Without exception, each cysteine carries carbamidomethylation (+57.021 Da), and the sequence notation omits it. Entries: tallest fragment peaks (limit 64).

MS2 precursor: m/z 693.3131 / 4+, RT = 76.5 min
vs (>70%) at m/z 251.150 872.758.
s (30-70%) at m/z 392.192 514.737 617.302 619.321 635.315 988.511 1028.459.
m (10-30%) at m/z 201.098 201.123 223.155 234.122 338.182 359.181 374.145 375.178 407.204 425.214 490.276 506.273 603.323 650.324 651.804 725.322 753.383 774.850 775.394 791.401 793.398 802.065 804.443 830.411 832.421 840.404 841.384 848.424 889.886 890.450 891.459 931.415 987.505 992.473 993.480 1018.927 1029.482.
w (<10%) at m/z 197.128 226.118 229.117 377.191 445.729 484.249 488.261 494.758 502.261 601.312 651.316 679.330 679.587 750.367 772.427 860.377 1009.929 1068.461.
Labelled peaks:
506.27  y3
635.32  y4
791.40  y6
848.42  y7
992.47  y9
860.38  y15++
251.15  b2
338.18  b3
425.21  b4
650.32  b6
651.80  b12++
725.32  b13++
774.85  b14++
889.89  b16++
1018.93  b20++
1068.46  b21++
375.18  y2-H2O
488.26  y3-H2O
617.30  y4-H2O
359.18  y5-NH3++
830.41  y7-H2O
407.20  b4-H2O
1009.93  b20-H2O++
223.16  a2
Interpretation: LHSSPQMAAQHNM[Oxidation]VDDGSGGVEIW[Dioxidation]R
P(correct): 80%
Other candidates: something unlisted [20%]
Precursor neutral mass: 2769.223 Da

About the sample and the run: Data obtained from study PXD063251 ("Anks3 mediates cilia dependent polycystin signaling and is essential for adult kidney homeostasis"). Organism(s): Mus musculus. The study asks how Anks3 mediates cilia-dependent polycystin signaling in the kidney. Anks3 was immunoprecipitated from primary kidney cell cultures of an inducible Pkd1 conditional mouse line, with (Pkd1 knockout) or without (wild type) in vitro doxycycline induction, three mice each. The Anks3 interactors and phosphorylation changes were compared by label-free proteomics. Recorded for this sample: strain: Pkd1 flox/flox; Pax8rtTA; TetOCre; material: primary kidney cell culture; extract: anti-Anks3 immunoprecipitate, 75 kDa gel band. Protein digestion was performed with trypsin. Spectrometer: Q Exactive Plus.